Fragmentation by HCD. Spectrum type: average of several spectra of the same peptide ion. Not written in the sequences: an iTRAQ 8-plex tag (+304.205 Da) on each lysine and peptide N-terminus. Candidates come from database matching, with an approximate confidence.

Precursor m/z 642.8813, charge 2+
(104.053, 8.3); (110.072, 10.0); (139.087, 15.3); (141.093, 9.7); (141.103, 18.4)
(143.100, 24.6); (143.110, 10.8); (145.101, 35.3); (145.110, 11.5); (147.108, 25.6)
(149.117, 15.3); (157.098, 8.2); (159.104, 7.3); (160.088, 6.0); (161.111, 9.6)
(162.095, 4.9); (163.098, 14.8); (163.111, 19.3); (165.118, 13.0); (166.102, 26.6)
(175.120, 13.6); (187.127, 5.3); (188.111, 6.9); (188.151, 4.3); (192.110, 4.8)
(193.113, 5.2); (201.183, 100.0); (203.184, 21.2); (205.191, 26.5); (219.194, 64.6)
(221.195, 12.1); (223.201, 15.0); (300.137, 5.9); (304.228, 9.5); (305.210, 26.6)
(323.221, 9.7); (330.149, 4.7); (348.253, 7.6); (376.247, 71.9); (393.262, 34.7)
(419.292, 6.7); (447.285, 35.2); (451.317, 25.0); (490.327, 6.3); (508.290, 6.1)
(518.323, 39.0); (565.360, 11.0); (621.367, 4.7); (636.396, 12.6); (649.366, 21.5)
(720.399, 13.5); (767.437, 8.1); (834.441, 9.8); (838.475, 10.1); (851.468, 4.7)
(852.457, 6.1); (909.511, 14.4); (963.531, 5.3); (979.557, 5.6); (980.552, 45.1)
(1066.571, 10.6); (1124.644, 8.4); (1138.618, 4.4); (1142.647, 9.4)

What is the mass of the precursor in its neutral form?
1283.748 Da, where the mass equals 2 times (m/z − 1.00728).

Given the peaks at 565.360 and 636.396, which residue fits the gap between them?
Measured gap 71.036 versus residue mass 71.037: a match to alanine (A).

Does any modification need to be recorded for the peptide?
No, nothing to report.

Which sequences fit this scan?
AAAMANK
Estimated probability: 0.99

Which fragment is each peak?
y1 at 451.317, y2 at 565.360, y3 at 636.396, y4 at 767.437, y5 at 838.475, y6 at 909.511, b1 at 376.247, b2 at 447.285, b3 at 518.323, b4 at 649.366, b5 at 720.399, b6 at 834.441, a1 at 348.253, a2 at 419.292, a3 at 490.327, a4 at 621.367, Imm-M at 104.053, tag ion at 305.210

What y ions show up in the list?
y1, y2, y3, y4, y5 and y6.

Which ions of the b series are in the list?
b1, b2, b3, b4, b5 and b6.

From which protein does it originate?
Aspartate ammonia-lyase (aspA, P0AC38), residues 57 to 63.

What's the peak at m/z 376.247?
m/z 376.247 is due to b1, that is, the first residue (A), charge 1+.